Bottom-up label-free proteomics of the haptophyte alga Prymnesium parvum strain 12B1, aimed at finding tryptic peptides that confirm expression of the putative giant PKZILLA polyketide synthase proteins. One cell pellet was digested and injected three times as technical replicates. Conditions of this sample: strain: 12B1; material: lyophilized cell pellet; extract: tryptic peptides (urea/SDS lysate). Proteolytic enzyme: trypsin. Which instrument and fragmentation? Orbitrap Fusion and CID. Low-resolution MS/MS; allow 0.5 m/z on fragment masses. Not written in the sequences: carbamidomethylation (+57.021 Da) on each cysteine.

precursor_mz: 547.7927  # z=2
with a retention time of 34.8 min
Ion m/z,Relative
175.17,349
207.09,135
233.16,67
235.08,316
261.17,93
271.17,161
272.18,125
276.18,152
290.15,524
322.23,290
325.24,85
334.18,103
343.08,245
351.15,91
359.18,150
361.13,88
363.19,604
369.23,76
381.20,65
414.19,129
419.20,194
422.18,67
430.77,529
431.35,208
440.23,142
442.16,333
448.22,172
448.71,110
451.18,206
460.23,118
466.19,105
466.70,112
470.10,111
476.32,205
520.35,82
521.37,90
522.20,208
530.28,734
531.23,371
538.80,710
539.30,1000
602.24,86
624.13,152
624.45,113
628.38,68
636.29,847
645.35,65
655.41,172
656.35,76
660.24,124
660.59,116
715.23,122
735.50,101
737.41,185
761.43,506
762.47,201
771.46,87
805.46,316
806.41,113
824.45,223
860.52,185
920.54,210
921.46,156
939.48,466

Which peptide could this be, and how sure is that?
* YAVTLKEDR: 0.99

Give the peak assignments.
175.17 y1 | 207.09 a2 | 235.08 b2 | 290.15 y2 | 334.18 b3 | 381.20 y6^2+ | 419.20 y3 | 430.77 y7^2+ | 520.35 a5 | 530.28 b5-H2O or y4-NH3 | 538.80 p-H2O^2+ | 660.24 y5 | 761.43 y6 | 762.47 y6 isotope | 805.46 b7 | 806.41 b7 isotope | 860.52 y7 | 920.54 b8 | 921.46 b8 isotope

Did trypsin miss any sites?
Number missed: 1, directly after K6.

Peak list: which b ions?
b2, b3, b7 and b8.

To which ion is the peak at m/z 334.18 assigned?
For m/z 334.18, the assignment is b3: the first 3 residues (YAV), charge 1+.